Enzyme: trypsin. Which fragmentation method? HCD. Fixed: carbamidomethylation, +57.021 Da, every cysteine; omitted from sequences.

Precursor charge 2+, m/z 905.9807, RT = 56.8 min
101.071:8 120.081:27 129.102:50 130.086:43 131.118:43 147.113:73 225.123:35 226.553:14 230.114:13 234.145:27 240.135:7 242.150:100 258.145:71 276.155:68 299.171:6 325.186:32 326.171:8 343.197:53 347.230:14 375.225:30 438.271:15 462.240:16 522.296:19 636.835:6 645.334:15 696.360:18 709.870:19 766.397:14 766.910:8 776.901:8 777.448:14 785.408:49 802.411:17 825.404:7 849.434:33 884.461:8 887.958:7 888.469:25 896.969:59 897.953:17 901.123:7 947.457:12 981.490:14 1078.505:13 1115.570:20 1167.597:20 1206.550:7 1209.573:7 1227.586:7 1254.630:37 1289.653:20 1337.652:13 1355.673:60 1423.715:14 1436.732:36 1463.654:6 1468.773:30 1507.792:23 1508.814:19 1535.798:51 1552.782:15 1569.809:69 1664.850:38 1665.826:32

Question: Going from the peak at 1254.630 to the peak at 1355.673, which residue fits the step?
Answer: The distance between the peaks is 101.043, which fits the residue mass of threonine (T), 101.048.

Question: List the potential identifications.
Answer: IQTLTSSVRESSFVEK
How sure: 0.99

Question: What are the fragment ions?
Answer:
101.07  immonium Q
120.08  immonium F
129.10  y1-H2O
130.09  y1-NH3
147.11  y1
225.12  b2-NH3
230.11  internal-QT
242.15  b2
258.15  y2-H2O
276.16  y2
325.19  b3-H2O
326.17  b3-NH3
343.20  b3
375.23  y3
438.27  b4-H2O
522.30  y4
636.84  b12-NH3^2+
645.33  b12^2+
696.36  y6
709.87  b13-H2O^2+
776.90  y14-NH3^2+
785.41  y14^2+
825.40  y7
849.43  y15^2+
896.97  prec-H2O^2+
981.49  y8
1167.60  y10
1254.63  y11
1289.65  b12
1337.65  y12-H2O
1355.67  y12
1436.73  b13
1468.77  y13
1535.80  b14
1552.78  y14-NH3
1569.81  y14
1664.85  b15

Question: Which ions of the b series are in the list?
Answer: b2, b3, b12, b13, b14 and b15.

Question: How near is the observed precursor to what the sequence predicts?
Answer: The computed m/z is 905.9809; the error is therefore -0.2 ppm.

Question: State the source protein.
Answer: NADPH--cytochrome P450 reductase (POR, P16435), residues 57 to 72.